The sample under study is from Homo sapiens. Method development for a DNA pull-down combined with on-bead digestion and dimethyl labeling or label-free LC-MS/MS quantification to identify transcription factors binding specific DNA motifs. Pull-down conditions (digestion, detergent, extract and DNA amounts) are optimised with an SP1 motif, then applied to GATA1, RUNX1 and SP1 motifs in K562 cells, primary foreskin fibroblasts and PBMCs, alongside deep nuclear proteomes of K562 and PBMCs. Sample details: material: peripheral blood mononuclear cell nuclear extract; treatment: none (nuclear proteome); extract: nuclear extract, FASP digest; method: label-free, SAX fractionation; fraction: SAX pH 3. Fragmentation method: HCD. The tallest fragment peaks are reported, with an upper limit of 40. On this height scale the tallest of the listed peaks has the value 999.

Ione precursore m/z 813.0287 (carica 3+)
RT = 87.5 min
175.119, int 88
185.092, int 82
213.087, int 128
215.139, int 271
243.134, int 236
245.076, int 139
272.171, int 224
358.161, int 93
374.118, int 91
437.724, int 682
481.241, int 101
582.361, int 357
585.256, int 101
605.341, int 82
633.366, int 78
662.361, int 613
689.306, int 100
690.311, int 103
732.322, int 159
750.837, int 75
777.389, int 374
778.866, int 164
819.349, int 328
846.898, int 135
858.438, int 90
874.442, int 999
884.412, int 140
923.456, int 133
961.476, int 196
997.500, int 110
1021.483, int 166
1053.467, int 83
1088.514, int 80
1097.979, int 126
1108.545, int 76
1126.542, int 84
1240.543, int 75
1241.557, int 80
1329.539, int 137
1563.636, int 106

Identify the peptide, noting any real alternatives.
LEDEEEPKDEDFSPDGGYIPR
How sure: 0.99

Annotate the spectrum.
y1: 175.119
y2: 272.171
y5: 605.341
y6: 662.361
y7: 777.389
y8: 874.442
y8^2: 437.724
y9: 961.476
y9^2: 481.241
y10: 1108.545
y15^2: 846.898
y19^2: 1097.979
y19^3: 732.322
b2: 243.134
b3: 358.161
b11: 1329.539
b13: 1563.636
a2: 215.139
int. SP: 185.092
int. PD: 213.087
int. ED: 245.076
int. EDE: 374.118
int. PKDED: 585.256